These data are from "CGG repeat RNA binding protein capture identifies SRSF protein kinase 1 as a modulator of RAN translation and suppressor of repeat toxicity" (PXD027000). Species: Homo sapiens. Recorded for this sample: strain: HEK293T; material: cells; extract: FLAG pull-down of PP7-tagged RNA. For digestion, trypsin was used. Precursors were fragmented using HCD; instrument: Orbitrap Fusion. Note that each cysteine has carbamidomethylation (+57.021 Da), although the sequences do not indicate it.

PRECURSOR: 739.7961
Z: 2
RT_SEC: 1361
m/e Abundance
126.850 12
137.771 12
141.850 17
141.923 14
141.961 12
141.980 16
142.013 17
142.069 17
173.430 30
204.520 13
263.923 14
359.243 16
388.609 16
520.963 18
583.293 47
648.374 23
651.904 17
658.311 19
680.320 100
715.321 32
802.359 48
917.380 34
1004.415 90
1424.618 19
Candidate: DGSSQSDSGEEQSR[+10.0083] (confidence 90%)
Elemental formula: C47[13C]6H85N15[15N]4O30 | Error: -1.1 ppm | Explained intensity: 34% | Bond coverage: 5 of 13 | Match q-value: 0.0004 | From protein: Splicing factor Cactin (CACTIN, Q8WUQ7) | Protein positions: 83-96 | Measured neutral mass: 1477.578 Da | Order not shown by the fragments: D1-Q5, E10-R14
Ions assigned:
mz,ion
658.31,y(5)
715.32,y(6)
802.36,y(7)
917.38,y(8)
1004.42,y(9)